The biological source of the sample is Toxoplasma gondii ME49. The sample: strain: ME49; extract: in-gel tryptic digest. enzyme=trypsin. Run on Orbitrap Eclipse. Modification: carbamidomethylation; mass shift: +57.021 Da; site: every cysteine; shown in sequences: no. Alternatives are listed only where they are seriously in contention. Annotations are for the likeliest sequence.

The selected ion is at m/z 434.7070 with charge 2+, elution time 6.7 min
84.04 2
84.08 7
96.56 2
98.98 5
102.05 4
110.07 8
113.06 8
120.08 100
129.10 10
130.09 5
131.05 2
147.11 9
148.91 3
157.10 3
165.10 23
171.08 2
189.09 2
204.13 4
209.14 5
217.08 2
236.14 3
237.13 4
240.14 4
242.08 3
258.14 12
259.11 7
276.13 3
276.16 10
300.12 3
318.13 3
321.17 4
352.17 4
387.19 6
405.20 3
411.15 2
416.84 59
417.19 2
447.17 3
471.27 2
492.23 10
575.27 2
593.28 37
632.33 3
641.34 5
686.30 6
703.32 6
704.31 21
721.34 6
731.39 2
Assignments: imm(F) = 120.08, y5 = 593.28, y6-NH3 = 704.31, y2-H2O = 258.14, y2 = 276.16, y4 = 492.23, y1-H2O = 129.10, y1 = 147.11, imm(K-NH3) = 84.08, b2-NH3 = 259.11, y6 = 721.34, y3-H2O = 387.19, y6-H2O = 703.32, y1-NH3 = 130.09, y6-H2O++ = 352.17, imm(E) = 102.05, int TSE-H2O = 300.12, y3 = 405.20, int TSEE = 447.17, int TSE = 318.13, int TS = 189.09, y5-H2O = 575.27, imm(E-H2O) = 84.04, int SE = 217.08, int TS-H2O = 171.08
ID: FQTSEEK (confidence 0.99)
Modified residues: none
Theoretical neutral mass: 867.3974 Da
Mass error: +2.3 ppm
Intensity explained: 63%
Bonds covered: 6 of 6
Species: Toxoplasma gondii
Measured neutral mass: 867.399 Da
Order not fixed by the main ion series: none